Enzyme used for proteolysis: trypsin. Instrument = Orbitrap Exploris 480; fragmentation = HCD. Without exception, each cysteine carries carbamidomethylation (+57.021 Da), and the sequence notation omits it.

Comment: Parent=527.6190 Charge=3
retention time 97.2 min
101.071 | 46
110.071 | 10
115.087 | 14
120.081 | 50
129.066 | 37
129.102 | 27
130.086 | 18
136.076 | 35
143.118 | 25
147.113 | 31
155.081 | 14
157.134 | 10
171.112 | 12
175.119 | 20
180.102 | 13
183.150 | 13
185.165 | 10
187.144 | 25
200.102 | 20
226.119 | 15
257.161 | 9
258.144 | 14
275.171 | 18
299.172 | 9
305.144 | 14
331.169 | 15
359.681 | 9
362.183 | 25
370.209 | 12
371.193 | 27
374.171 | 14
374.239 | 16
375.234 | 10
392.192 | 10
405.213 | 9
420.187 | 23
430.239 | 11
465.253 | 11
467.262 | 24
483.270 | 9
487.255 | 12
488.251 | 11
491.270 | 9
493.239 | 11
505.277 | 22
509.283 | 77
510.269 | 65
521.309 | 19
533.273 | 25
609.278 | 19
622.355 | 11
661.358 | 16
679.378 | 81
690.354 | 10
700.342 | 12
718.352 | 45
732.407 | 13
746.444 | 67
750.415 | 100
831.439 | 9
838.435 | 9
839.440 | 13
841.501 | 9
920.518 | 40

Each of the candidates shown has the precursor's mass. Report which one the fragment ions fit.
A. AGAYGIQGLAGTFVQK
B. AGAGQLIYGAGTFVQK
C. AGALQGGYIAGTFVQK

AGAYGIQGLAGTFVQK, choice A. Matched b and y ions: 14 for A, 10 for B and 11 for C.

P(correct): 99%
Explained peaks:
ion	m/z
a2	101.07
Imm-F	120.08
b2	129.07
y1-H2O	129.10
y1-NH3	130.09
Imm-Y	136.08
internal-GI-CO	143.12
y1	147.11
internal-GI	171.11
b3	200.10
y2-H2O	257.16
y2-NH3	258.14
y2	275.17
internal-GIQ	299.17
internal-QGLA	370.21
y3	374.24
a5	392.19
internal-AYGI	405.21
b5	420.19
a6	505.28
y4	521.31
b6	533.27
y5	622.36
y6	679.38
a8	690.35
b8-H2O	700.34
b8	718.35
y7-H2O	732.41
y7	750.42
b9	831.44
y9	920.52